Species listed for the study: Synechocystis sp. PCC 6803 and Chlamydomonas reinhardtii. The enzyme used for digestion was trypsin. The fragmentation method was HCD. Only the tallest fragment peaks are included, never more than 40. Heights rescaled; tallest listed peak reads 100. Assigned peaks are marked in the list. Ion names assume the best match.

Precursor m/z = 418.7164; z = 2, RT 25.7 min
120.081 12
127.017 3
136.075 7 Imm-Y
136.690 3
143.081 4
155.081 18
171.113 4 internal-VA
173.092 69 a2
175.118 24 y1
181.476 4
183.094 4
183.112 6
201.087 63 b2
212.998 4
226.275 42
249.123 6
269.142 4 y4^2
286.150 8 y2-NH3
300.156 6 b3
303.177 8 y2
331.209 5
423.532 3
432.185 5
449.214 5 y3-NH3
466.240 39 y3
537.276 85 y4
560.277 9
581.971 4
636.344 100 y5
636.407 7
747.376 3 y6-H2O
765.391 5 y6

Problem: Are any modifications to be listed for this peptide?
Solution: No, none to report.

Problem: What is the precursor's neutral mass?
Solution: Subtract 1.00728 from the m/z and multiply the result by 2: 835.418 Da.

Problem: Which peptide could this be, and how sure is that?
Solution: AEVAYQR
Reliability: very strong, 99%
Other possibilities: none found